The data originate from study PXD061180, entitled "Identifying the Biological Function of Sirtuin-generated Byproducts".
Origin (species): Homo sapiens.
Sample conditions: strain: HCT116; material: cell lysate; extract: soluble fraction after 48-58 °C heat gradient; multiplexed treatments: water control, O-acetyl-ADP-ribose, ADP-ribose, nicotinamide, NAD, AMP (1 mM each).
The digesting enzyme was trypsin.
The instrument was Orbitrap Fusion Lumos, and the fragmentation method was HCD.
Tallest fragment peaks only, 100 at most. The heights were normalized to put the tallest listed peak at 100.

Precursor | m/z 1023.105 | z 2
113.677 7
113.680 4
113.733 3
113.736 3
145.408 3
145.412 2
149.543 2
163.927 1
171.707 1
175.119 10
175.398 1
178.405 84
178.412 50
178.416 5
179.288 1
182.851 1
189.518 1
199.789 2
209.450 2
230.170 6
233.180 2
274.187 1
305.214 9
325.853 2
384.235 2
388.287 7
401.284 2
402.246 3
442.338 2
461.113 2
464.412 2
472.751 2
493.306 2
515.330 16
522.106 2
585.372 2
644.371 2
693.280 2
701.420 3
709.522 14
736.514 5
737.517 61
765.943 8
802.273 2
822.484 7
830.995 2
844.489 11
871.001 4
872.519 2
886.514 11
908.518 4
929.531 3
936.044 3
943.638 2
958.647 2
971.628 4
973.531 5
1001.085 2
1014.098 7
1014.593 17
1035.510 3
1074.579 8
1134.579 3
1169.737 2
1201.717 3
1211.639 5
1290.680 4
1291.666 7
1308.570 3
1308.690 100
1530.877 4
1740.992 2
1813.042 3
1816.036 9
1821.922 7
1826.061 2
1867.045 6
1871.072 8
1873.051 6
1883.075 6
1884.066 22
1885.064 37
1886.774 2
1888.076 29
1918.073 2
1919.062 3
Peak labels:
* 175.119 = y1
* 274.187 = y2
* 305.214 = intact tag
* 384.235 = y3-H2O
* 402.246 = y3
* 515.330 = y4
* 644.371 = y5
* 701.420 = b7(2+)
* 709.522 = a1
* 737.517 = b1
* 765.943 = b8(2+)
* 822.484 = b9(2+)
* 844.489 = y7
* 886.514 = b10(2+)
* 936.044 = b11(2+)
* 943.638 = a3
* 971.628 = b3
* 973.531 = y8
* 1014.098 = precursor-H2O(2+)
* 1014.593 = precursor-NH3(2+)
* 1074.579 = y9
* 1201.717 = b5
* 1211.639 = y10
* 1290.680 = y11-H2O
* 1291.666 = y11-NH3
* 1308.690 = y11
* 1530.877 = b8
* 1871.072 = b11
Putative peptide: (+304.21)-K(+304.21)PHTESLELQVR
Certainty: 0.99
Other possibilities: nothing close
PTMs: a TMTpro tag on the N-terminus and a TMTpro tag on K1
Elemental formula: C78[13C]14H155N21[15N]4O26
Theoretical neutral mass: 2044.1926 Da
Matched intensity: 47%
Cleavages seen: 10 of 11
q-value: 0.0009
Protein match: Extended synaptotagmin-1 (ESYT1, Q9BSJ8)
Location: 855-866